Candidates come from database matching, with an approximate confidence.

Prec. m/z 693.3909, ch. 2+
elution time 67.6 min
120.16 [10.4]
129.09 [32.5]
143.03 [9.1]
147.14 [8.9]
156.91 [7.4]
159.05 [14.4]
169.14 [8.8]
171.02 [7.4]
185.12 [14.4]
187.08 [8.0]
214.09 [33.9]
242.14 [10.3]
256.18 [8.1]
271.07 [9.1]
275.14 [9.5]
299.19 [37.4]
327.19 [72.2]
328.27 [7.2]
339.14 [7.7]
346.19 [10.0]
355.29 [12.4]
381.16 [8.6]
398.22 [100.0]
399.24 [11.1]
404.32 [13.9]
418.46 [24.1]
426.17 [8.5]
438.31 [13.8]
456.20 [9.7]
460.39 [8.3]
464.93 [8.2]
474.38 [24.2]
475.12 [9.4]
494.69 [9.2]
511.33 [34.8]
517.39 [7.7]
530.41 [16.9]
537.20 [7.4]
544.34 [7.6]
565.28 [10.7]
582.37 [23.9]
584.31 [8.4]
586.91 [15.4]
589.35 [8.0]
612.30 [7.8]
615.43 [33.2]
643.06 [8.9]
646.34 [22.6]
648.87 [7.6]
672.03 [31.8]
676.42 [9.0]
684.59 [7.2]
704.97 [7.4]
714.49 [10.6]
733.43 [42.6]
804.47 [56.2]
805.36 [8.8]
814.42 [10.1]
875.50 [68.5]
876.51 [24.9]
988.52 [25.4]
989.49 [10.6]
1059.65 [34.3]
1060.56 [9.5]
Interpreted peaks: 398.22 is b4+ | 327.19 is b3+ | 875.50 is y10+ | 804.47 is y9+ | 733.43 is y8+ | 299.19 is a3+ | 511.33 is b5+ | 1059.65 is y12+ | 214.09 is b2+ | 615.43 is y14++ | 129.09 is a1+ | 988.52 is y11+ | 876.51 is y10+ isotope | 474.38 is y5+ | 582.37 is b6+ | 646.34 is y7+ | 530.41 is y12++ | 586.91 is y13++ | 438.31 is y10++ | 399.24 is b4+ isotope | 989.49 is y11+ isotope | 346.19 is y4+ | 275.14 is y3+ | 1060.56 is y12+ isotope | 494.69 is y11++ | 147.14 is y1+ | 805.36 is y9+ isotope | 589.35 is y6+ | 684.59 is p-H2O++
Assignment: (+43.01)-LGIALAASGDKAGAK
Probability correct: 85%
Not ruled out: none close
Modifications: carbamylation on the N-terminus
Monoisotopic mass: 1384.7674 Da
Error: -0.1 ppm
Share of listed intensity explained: 69%
Bonds covered: 13 of 14
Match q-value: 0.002
From protein: Tetratricopeptide repeat family protein (N4G62_09390, A0ABU5LQM0)
Location: 389-403
Observed mass: 1384.767 Da
Residues the ladder does not order: G13-A14

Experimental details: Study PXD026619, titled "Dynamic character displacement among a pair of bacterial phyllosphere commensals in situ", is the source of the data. Species listed for the study: Rhizobium sp. Leaf68 and Sphingomonas sp. Leaf257. The enzyme used for digestion was trypsin. Instrument used: Orbitrap Fusion. Fragmentation used: HCD. Low-resolution MS/MS; allow 0.5 m/z on fragment masses.